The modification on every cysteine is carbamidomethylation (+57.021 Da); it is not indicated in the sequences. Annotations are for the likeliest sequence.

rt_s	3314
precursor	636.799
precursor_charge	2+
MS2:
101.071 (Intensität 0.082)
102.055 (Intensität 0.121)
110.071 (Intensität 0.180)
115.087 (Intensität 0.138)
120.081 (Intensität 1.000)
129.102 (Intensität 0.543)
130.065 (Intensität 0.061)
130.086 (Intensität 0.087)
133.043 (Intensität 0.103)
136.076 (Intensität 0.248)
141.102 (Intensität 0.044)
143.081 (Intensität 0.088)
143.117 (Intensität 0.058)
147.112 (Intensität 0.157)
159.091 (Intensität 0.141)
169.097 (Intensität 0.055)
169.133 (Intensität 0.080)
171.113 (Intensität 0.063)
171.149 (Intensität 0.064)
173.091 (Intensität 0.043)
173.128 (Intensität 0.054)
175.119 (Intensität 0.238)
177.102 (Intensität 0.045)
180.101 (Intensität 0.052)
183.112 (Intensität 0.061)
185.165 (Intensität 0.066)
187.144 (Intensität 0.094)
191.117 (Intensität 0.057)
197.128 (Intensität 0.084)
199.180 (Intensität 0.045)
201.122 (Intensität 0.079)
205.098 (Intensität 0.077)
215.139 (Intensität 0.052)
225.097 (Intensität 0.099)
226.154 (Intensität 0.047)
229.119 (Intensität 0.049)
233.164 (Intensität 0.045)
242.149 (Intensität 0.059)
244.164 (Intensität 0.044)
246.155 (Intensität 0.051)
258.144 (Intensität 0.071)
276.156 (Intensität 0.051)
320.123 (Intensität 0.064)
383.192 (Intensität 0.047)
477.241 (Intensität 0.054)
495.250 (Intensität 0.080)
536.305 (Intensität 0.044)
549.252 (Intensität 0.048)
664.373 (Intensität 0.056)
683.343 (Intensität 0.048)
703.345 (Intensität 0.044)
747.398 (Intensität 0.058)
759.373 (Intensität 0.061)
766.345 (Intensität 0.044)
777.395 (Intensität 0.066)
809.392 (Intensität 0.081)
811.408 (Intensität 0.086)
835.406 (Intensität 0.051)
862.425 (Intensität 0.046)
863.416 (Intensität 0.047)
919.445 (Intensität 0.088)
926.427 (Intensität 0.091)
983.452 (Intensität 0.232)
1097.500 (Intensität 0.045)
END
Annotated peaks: {"147.112": "y1 +K", "276.156": "y2 +E", "536.305": "y4 +FI", "683.343": "y5 +M(ox)", "811.408": "y7 +GA", "926.427": "y8 +D", "983.452": "y9 +G", "143.081": "b2 +AA", "129.102": "y1-H2O", "130.086": "y1-NH3", "258.144": "y2-H2O", "747.398": "y7-CH4SO", "862.425": "y8-CH4SO", "115.087": "a2", "320.123": "internal FGD", "102.055": "imm. E", "120.081": "imm. F"}
Peptide: AAFGDGAM(ox)FIEK (confidence 99%)
PTMs: oxidation on M8
Chemical formula: C57H85N13O18S
Monoisotopic mass: 1271.5856 Da
Taxon: Nasonia vitripennis
Observed mass: 1271.583 Da

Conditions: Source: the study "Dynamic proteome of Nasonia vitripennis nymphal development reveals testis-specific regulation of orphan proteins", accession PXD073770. The sample was sourced from Nasonia vitripennis. enzyme=trypsin. MS instrument: Q Exactive HF.